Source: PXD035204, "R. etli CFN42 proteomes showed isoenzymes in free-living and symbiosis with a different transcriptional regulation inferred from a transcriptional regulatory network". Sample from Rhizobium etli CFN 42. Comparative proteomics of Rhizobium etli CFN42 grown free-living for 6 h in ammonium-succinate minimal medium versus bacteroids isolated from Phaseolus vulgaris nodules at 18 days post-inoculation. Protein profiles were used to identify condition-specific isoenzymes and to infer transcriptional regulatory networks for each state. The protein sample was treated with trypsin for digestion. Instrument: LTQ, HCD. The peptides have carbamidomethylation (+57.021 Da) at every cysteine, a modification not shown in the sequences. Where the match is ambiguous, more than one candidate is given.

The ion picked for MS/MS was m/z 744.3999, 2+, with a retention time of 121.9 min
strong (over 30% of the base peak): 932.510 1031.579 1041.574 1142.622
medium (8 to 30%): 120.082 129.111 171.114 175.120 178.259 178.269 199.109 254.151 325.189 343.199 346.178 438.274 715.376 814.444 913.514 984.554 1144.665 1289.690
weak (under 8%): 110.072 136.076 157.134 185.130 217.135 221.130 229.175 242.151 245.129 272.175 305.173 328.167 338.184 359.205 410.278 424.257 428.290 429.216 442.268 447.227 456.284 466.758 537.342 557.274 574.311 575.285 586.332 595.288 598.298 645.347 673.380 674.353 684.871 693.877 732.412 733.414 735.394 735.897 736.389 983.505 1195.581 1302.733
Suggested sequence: TPFTGAVVENLSPR
Probability correct: 0.99
Mods: none
Formula: C66H106N18O21
Monoisotopic mass: 1486.7780 Da
Mass error: +4.9 ppm
Share of listed intensity explained: 42%
Backbone bonds with an ion: 12 of 13
Protein: Serine protease DO-like protein (degPch3, Q2K9I4)
Residues: 340-353
Precursor neutral mass: 1486.785 Da
Ion assignments:
mz,ion
1041.57,y10
1142.62,y11
814.44,y7
913.51,y8
1289.69,y12
120.08,imm F
175.12,y1
199.11,b2
346.18,b3
171.11,a2
715.38,y6
984.55,y9
586.33,y5
272.18,y2
328.17,b3-H2O
693.88,y13 2+
447.23,b4
359.21,y3
684.87,y13-H2O 2+
245.13,int(PF)
217.14,int(PF-CO)
735.90,parent-H2O 2+ M+1
645.35,y12 2+
429.22,b4-H2O
674.35,b7
735.39,parent-H2O 2+
575.29,b6
557.27,b6-H2O